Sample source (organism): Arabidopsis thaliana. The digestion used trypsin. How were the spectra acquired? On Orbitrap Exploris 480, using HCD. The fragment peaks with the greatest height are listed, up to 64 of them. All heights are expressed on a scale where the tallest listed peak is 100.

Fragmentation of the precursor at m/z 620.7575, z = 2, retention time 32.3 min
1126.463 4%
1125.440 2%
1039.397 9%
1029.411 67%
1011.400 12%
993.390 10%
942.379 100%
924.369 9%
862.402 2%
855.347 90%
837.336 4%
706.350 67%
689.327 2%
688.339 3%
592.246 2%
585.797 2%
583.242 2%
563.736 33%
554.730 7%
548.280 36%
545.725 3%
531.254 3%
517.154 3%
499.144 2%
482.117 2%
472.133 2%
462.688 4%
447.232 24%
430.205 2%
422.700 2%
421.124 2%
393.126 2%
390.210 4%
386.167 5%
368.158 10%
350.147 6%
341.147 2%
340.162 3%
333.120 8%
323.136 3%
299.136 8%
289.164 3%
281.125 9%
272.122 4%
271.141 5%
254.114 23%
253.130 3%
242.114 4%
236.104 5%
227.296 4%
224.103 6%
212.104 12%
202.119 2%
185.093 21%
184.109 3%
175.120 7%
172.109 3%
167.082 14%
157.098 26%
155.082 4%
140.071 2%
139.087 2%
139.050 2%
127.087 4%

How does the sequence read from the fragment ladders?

For precursor m/z 620.7575 and charge 2+: neutral mass 1239.500 Da.

y-ion series, C-terminus onward, starting at 19.018 (water plus a proton):
y1 175.120: +156.102 = R
y2 289.164: +114.044 = N
y3 390.210: +101.046 = T
y4 447.232: +57.022 = G
y5 548.280: +101.048 = T
y7 706.350: +158.070 = a gap, perhaps A + S, or G + T
y8 855.347: +148.997 = C(+45.99)
y9 942.379: +87.032 = S
y10 1029.411: +87.032 = S
y11 1126.463: +97.052 = P
Delta mass, final y ion to intact peptide (MH+): 114.04 = a mass that would fit N, or G + G

The b ladder begins at 1.007 (a proton) and is read from the N-terminus:
b(n) 212.104: +211.097 = a gap, perhaps N + P
b(n) 299.136: +87.032 = S
b(n) 386.167: +87.031 = S

What the steps support is [114.04 Da]PSSC(mmts)[158.070 Da]TGTNR; they leave the rest open.

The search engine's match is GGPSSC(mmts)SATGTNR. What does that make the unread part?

- GG: calculated 114.043, observed 114.04
- SA: calculated 158.069, observed 158.070
Its calculated mass is 1239.497 Da, and the precursor gives 1239.500.

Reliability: very high
Identified fragments: internal GP-CO (127.09), internal GP (155.08), internal PS-CO (157.10), internal PS-H2O (167.08), y1 (175.12), a3 (184.11), internal PS (185.09), b3 (212.10), internal GPS-H2O (224.10), internal GPS (242.11), internal PSS-H2O (254.11), a4 (271.14), internal PSS (272.12), b4-H2O (281.13), y2 (289.16), b4 (299.14), b5-H2O (368.16), b5 (386.17), y3 (390.21), internal PSSC(mmts) (421.12), y4-NH3 (430.21), y4 (447.23), y9-H2O(2+) (462.69), b6-H2O (517.15), y5-NH3 (531.25), y5 (548.28), y11-H2O(2+) (554.73), y11(2+) (563.74), y12-H2O(2+) (583.24), y12(2+) (592.25), y7-H2O (688.34), y7-NH3 (689.33), y7 (706.35), y8-H2O (837.34), y8 (855.35), y9-H2O (924.37), y9 (942.38), y10-H2O (1011.40), y10 (1029.41), y11 (1126.46)